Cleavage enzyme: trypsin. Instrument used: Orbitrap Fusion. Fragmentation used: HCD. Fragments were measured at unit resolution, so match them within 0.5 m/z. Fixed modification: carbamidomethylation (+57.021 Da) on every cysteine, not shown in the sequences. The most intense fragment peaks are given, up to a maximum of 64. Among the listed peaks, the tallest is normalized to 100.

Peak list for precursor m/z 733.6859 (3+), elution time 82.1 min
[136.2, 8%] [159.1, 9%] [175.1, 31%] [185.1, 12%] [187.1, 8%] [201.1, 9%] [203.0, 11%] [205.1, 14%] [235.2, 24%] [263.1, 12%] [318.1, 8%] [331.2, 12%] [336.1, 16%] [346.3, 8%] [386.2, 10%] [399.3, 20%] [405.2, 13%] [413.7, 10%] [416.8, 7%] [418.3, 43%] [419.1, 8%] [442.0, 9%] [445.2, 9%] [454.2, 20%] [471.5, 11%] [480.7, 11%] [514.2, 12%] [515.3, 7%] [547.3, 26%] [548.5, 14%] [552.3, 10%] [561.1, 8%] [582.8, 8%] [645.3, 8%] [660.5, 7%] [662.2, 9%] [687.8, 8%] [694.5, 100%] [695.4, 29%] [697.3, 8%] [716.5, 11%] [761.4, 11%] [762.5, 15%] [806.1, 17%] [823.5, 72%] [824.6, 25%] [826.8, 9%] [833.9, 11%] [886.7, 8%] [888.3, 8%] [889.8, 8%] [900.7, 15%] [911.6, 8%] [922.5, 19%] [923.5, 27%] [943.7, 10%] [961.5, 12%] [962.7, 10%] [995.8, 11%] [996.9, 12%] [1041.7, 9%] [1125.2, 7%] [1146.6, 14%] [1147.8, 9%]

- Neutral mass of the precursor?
  2198.036 Da, where the mass equals 3 times (m/z − 1.00728).

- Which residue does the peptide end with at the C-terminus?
  It is arginine (R).

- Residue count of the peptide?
  Number of residues: 20.

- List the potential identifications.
  VYGLDNVQAGEMVEFESGVR - secure, 99%

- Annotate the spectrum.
  175.1 → y_1 +R
331.2 → y_3 +GV
418.3 → y_4 +S
547.3 → y_5 +E
694.5 → y_6 +F
823.5 → y_7 +E
922.5 → y_8 +V
263.1 → b_2 +VY
761.4 → b_7
1146.6 → b_11
582.8 → y_10-H2O++
1041.7 → y_19-H2O++
645.3 → b_6-NH3
235.2 → a_2
826.8 → y_15++ or b_15++
136.2 → Imm-Y
419.1 → y_4 isotope
695.4 → y_6 isotope
824.6 → y_7 isotope